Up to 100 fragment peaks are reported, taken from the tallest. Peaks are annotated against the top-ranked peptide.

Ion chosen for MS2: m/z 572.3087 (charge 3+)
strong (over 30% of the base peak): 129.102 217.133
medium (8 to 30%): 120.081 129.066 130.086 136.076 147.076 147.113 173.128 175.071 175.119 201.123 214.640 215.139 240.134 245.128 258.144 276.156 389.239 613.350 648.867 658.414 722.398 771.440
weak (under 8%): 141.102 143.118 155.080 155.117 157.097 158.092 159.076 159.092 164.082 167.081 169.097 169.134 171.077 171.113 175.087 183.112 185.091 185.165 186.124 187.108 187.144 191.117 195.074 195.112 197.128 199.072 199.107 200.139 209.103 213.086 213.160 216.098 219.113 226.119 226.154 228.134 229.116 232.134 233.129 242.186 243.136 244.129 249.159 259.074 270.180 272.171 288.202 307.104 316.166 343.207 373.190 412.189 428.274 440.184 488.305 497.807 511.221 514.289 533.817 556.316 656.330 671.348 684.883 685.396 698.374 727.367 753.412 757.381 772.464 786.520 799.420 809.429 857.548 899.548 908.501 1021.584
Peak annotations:
y1 +K	147.113
y2 +E	276.156
y3 +L	389.239
y4 +V	488.305
y6 +GI	658.414
y8 +AK	857.548
y9^2+ +H	497.807
y12^2+ +GSS	613.350
y13^2+ +A	648.867
y14^2+ +F	722.398
y15^3+ +P	514.289
b2 +SS	175.071
y1-18	129.102
y1-17	130.086
y2-18	258.144
a2	147.076
a3	244.129
AGS internal	216.098
GIV internal	270.180
PFA internal	316.166
immonium F	120.081
Proposed peptide: SSPFAGSSHAKGIVLEK
Probability: 99%
Modifications: none
Formula: C76H123N21O24
Monoisotopic mass: 1713.9050 Da
Error: -0.4 ppm
Explained intensity: 42%
Bond coverage: 11 of 16
Residues the ladder does not order: G6-S8, A10-K11, G12-I13

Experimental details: Proteolysis was carried out with trypsin. How were the spectra acquired? On Q Exactive, using HCD.